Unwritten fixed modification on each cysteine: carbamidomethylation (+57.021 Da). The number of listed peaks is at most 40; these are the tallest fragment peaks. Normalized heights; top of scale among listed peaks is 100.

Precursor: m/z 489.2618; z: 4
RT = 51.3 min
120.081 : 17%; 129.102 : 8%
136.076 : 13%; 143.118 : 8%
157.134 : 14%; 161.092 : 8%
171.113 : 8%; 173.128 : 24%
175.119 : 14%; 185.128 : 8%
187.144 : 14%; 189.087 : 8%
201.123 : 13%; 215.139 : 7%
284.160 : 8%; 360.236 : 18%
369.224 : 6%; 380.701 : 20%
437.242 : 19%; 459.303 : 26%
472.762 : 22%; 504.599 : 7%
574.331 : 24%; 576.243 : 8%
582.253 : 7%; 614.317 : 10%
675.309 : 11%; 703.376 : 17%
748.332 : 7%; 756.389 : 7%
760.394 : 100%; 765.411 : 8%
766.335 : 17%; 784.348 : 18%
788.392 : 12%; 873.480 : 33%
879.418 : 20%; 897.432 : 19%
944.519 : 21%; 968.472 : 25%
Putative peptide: ISIEHDTTIALGEDVGKR [confident, 99%]
Elemental formula: C83H140N24O30
Theoretical neutral mass: 1953.0167 Da
Precursor mass error: +0.7 ppm
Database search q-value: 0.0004
Measured neutral mass: 1953.018 Da
Interpreted peaks:
y(7) 760.394
y(8) 873.480
y(4) 459.303
a(2) 173.128
y(5) 574.331
y(9) 2+ 472.762
y(9) 944.519
y(7) 2+ 380.701
b(8)-H2O 879.418
y(8) 2+ 437.242
b(8) 897.432
y(3) 360.236
y(6) 703.376
y(1) 175.119
internal IA-CO 157.134
internal TI-CO 187.144
b(2) 201.123
y(17) 3+ 614.317
internal LG-CO 143.118
internal IA 185.128
internal LG 171.113
y(14) 3+ 504.599
y(14) 2+ 756.389
internal TI 215.139

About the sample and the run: The peptides result from digestion with trypsin. Measured on Q Exactive (HCD).